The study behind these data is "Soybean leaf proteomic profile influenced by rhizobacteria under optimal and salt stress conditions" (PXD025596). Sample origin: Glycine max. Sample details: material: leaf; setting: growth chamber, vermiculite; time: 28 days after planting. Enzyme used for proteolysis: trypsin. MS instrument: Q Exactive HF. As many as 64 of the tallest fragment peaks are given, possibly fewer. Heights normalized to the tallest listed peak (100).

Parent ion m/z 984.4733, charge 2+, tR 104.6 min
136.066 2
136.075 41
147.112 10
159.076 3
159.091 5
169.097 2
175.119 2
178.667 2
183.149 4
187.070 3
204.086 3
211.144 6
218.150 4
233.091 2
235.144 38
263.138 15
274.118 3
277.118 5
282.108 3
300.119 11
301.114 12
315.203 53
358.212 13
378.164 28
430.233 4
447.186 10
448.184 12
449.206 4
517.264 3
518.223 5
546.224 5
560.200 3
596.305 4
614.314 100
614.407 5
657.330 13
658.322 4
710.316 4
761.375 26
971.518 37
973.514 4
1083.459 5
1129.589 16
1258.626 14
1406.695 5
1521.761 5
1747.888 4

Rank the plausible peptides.
YVDANFEGTPLFPSDPAK (0.99)

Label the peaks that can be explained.
y1 +K (147.11) | y2 +A (218.15) | y3 +P (315.20) | y4 +D (430.23) | y5 +S (517.26) | y6 +P (614.31) | y7 +F (761.38) | y9 +PL (971.52) | y11 +GT (1129.59) | y12 +E (1258.63) | b2 +YV (263.14) | b3 +D (378.16) | b4 +A (449.21) | b6 +NF (710.32) | y6-H2O (596.31) | b5-NH3 (546.22) | a2 (235.14) | int GT (159.08) | int PA (169.10) | int PL-CO (183.15) | int DA (187.07) | int PL (211.14) | int FE (277.12) | int PSD-H2O (282.11) | int PSD (300.12) | int DAN (301.11) | int PLF (358.21) | int FPSD (447.19) | int DANF (448.18) | immonium Y (136.08)

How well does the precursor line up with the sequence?
Calculated m/z: 984.4729; error: +0.4 ppm.